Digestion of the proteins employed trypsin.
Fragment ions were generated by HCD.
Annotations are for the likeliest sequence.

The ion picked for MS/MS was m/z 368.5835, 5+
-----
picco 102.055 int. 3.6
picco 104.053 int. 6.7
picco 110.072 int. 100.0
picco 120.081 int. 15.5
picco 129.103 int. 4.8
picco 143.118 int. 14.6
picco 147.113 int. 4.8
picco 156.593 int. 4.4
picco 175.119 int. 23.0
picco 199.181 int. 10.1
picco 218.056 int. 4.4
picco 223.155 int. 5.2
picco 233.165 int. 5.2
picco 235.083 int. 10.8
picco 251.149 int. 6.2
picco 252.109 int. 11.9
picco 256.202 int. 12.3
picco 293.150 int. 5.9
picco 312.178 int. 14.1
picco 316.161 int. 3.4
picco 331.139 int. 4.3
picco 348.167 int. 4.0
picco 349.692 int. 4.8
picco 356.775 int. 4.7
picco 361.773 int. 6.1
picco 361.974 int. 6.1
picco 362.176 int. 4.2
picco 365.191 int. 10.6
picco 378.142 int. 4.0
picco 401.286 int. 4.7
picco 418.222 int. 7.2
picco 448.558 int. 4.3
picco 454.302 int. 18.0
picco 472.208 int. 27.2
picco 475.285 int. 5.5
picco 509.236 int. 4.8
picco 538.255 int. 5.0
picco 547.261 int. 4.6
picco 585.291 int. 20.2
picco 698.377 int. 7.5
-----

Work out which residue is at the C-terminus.
Arginine (R)

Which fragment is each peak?
175.119 y1 | 312.178 y2 | 156.593 y2++ | 472.208 y3 | 585.291 y4 | 293.150 y4++ | 698.377 y5 | 349.692 y5++ | 418.222 y6++ | 547.261 y8++ | 448.558 y10+++ | 252.109 b2 | 365.191 b3 | 538.255 y8-H2O++ | 235.083 b2-NH3 | 348.167 b3-NH3 | 223.155 int(HI-CO) | 251.149 int(HI) | 509.236 int(HLEE) | 102.055 Imm-E | 104.053 Imm-M | 110.072 Imm-H

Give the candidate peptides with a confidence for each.
NHIMHLEEHLLC[Carbamidomethyl]HR
Conf.: confident

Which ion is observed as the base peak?
m/z 110.072 is identified as Imm-H, representing the immonium ion of histidine.